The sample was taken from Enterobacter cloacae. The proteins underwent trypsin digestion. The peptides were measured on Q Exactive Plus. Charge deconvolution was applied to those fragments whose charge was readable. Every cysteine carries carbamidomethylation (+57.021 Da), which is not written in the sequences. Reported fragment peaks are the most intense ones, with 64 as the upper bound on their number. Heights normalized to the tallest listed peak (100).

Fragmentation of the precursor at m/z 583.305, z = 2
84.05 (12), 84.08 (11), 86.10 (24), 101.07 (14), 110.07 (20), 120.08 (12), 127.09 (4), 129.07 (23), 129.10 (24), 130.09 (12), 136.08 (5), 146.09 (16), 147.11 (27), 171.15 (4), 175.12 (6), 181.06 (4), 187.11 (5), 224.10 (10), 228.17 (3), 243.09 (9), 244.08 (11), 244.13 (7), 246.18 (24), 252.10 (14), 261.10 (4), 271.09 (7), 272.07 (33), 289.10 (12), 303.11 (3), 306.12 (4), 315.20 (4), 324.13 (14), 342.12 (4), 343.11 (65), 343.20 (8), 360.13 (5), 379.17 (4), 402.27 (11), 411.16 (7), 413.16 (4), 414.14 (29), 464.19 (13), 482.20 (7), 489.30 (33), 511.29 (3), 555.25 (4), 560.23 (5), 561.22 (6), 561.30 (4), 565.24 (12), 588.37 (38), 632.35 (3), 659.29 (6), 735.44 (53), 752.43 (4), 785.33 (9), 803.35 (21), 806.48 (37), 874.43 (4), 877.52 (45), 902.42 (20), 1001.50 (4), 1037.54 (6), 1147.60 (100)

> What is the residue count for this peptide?
Its length is 11 residues.

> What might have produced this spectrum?
1) QCAAFVSGVVK, probability 0.99

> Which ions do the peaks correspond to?
147.11: y1 | 246.18: y2 | 402.27: y4 | 489.30: y5 | 588.37: y6 | 735.44: y7 | 806.48: y8 | 877.52: y9 | 1037.54: y10 | 289.10: b2 | 360.13: b3 | 129.10: y1-H2O | 130.09: y1-NH3 | 228.17: y2-H2O | 271.09: b2-H2O | 272.07: b2-NH3 | 342.12: b3-H2O | 343.11: b3-NH3 | 413.16: b4-H2O | 414.14: b4-NH3 | 560.23: b5-H2O | 561.22: b5-NH3 | 659.29: b6-H2O | 803.35: b8-H2O | 902.42: b9-H2O | 1001.50: b10-H2O | 101.07: a1 | 261.10: a2 | 187.11: internal VS | 244.13: internal VSG | 303.11: internal CAA | 343.20: internal VSGV | 84.05: imm(Q-NH3) | 84.08: imm(K-NH3) | 120.08: imm(F)